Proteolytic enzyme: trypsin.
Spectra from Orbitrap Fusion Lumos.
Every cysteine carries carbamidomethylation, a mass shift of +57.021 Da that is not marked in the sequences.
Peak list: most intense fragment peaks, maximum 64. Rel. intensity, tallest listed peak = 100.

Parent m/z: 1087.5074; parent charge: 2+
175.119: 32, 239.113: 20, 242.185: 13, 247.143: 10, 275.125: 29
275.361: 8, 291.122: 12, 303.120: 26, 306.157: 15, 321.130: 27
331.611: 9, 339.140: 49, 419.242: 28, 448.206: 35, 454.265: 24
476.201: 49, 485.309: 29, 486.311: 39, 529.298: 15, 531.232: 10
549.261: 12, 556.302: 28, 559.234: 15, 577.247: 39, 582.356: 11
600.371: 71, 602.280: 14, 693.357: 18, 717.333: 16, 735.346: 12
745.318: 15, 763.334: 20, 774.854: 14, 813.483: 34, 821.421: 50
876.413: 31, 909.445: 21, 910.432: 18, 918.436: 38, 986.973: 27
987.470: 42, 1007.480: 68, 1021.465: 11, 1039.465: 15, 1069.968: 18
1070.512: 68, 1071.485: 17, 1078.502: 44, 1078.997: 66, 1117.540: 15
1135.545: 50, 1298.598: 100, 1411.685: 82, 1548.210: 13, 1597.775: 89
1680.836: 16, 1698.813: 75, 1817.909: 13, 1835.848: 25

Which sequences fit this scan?
NSHHTWLYQGEGAHHIMR
Confidence: high

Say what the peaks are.
ion	m/z
y1	175.12
internal HT	239.11
internal HH	275.13
y2	306.16
b3-H2O	321.13
b3	339.14
y3	419.24
a4	448.21
b4	476.20
y4	556.30
b5-H2O	559.23
b5	577.25
y5	693.36
b6-H2O	745.32
b6	763.33
y7	821.42
b7	876.41
y15-H2O^2	909.45
y15^2	918.44
y16^2	986.97
y16^2 isotope	987.47
y9	1007.48
b8-H2O	1021.47
b8	1039.47
precursor-H2O^2	1078.50
precursor-NH3^2	1079.00
y10-H2O	1117.54
y10	1135.55
y11	1298.60
y12	1411.69
y13	1597.78
y14-H2O	1680.84
y14	1698.81
y15	1835.85

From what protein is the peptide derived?
Transmembrane prolyl 4-hydroxylase (P4HTM, Q9NXG6), residues 274 to 291.

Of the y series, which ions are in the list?
y1, y2, y3, y4, y5, y7, y9, y10, y11, y12, y13, y14, y15 and y16.